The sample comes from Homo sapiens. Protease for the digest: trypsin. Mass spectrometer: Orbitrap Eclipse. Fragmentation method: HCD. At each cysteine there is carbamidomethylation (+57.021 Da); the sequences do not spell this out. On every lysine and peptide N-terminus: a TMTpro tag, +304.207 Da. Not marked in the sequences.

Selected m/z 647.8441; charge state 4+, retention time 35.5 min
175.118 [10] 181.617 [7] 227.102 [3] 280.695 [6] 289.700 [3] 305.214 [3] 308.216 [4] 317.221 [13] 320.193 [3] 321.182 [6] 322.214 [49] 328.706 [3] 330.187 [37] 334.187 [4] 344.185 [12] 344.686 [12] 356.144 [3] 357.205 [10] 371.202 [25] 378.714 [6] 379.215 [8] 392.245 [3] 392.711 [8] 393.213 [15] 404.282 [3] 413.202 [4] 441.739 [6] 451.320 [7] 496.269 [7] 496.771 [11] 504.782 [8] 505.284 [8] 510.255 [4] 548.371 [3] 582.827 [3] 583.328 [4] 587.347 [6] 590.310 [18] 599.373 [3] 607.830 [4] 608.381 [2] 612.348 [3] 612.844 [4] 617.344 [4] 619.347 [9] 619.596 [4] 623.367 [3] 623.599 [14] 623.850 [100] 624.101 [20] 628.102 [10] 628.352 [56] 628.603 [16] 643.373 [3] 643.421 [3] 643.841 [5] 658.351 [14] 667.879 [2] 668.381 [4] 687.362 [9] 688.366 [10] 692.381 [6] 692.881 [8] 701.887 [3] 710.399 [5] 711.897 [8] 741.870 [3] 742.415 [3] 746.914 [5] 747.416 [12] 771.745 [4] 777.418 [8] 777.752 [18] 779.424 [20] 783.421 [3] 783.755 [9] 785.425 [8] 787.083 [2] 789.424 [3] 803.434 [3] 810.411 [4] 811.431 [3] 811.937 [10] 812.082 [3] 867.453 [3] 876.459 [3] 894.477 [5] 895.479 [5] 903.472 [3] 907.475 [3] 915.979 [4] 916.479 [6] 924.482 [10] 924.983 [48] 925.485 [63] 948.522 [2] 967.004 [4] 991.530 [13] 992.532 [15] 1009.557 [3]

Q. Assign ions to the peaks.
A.
175.118  y1 +R
658.351  y6
504.782  y9(2+) +PPR
582.827  y11(2+) +GV
667.879  y13(2+) +GL
746.914  y15(2+) +AS
811.431  y16(2+) +E
924.482  y18(2+) +PE
404.282  b1 +V
280.695  b2(2+) +R
371.202  b3(2+) +T(ph)
894.477  y8-NH3
991.530  y9-NH3
496.269  y9-NH3(2+)
643.421  b3-H3PO4
322.214  b3-H3PO4(2+)
692.381  b11-H3PO4(2+)
305.214  whole tag
505.284  y9(2+) 13C
583.328  y11(2+) 13C
692.881  b11-H3PO4(2+) 13C
895.479  y8-NH3 13C
992.532  y9-NH3 13C

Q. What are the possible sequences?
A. {"VRT(ph)PEEASGLGVPPRPPTSTR": 0.99}

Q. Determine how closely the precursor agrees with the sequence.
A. The calculated m/z comes out at 647.8434, for an error of +1.1 ppm.